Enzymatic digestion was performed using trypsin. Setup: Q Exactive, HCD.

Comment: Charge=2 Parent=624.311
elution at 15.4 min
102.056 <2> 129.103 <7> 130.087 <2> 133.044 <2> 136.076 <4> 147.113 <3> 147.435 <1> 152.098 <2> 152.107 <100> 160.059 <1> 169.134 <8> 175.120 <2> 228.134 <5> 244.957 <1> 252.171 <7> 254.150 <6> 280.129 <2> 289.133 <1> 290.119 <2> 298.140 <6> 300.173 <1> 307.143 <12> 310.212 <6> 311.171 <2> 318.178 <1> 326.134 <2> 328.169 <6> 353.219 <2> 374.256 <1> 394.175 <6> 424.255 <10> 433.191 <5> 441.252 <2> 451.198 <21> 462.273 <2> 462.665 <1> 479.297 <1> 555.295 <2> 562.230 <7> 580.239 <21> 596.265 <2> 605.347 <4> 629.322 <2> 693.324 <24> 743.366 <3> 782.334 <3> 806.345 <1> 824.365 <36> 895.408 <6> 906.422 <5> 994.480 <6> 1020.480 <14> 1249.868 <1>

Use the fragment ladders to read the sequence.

With a charge of 2+, the precursor at m/z 624.311 amounts to 1246.607 Da as a neutral molecule.

y ladder from the C-terminus, baseline water + proton = 19.018:
y1 147.113: +128.095 = K
y2 307.143: +160.030 = C(+57.02)
y3 394.175: +87.032 = S
y4 451.198: +57.023 = G
y5 580.239: +129.041 = E
y6 693.324: +113.085 = L/I
y7 824.365: +131.041 = M
y(n) 1020.480: +196.115 = a gap that could be P + V
Mass difference, last y ion to MH+: 227.13 = a gap that could be A + R, or L/I + N, or Q + V

Start at 1.007 (a proton) and follow the b series from the N-terminus:
b(n) 228.134: +227.127 = a gap that could be A + R, or L/I + N, or Q + V
b(n) 424.255: +196.121 = a gap that could be P + V
b(n) 555.295: +131.040 = M

These steps get as far as <gap 227.127><gap 196.121>MLEGSC(cam)K, leaving the gaps open. L stands for leucine or isoleucine, which have the same mass.

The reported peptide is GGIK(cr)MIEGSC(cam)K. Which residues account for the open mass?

GGI accounts for the 227.127 gap (calc. 227.127).
K(cr) accounts for the 196.121 gap (calc. 196.121).
The whole peptide comes to 1246.605 Da, against 1246.607 measured.

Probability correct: 0.90
Peak annotations:
y7 824.365
y6 693.324
y5 580.239
y4 451.198
y8 1020.480
y2 307.143
b4 424.255
y1-H2O 129.103
y5-H2O 562.230
internal K(cr)M 328.169
internal IK(cr) 310.212
y3 394.175
y4-H2O 433.191
b3 228.134
y1 147.113
y1-NH3 130.087
E immonium 102.056
internal IK(cr)M 441.252
C(cam) immonium 133.044
b5 555.295
y2-NH3 290.119
y2-H2O 289.133
internal K(cr)M-CO 300.173